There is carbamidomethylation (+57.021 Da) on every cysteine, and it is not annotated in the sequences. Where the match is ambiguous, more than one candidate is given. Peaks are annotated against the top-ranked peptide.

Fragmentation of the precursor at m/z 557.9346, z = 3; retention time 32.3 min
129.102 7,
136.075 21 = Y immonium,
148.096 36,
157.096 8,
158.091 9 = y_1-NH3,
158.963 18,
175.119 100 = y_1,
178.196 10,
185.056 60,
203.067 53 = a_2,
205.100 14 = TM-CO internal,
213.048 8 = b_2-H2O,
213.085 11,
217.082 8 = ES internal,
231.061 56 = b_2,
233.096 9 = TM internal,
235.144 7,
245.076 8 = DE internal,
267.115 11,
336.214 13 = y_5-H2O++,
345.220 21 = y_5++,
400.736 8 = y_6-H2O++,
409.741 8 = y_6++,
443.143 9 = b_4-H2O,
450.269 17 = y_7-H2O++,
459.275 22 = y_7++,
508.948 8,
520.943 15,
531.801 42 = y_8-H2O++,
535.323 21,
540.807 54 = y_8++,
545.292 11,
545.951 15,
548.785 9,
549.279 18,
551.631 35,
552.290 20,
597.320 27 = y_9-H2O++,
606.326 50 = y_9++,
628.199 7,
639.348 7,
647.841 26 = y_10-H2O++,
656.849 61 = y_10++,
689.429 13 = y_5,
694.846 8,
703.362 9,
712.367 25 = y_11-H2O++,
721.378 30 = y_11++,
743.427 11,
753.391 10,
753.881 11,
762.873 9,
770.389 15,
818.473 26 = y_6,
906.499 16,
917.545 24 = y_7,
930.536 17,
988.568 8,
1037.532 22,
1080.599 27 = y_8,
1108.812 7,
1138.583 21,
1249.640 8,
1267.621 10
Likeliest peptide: DDETMYVESK[+28.0313]K[+28.0313]DR (0.85)
Formula: C70H114N18O27S | Calculated monoisotopic mass: 1670.7822 Da | Share of listed intensity explained: 60% | Bond coverage: 8 of 12 | Protein's organism: Mus musculus | Neutral mass: 1670.782 Da | Order not shown by the fragments: S9-D12

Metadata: Sampled organism(s): Mus musculus. Sample conditions: strain: C57BL/6; material: primary cortical neurons (embryonic, 7 days in vitro); medium: neurobasal medium with B27; extract: N-terminal peptide enrichment (TAILS); fraction: fraction 1. Protein digestion was performed with trypsin. Mass spectrometer: LTQ Orbitrap. Fragmentation method: HCD.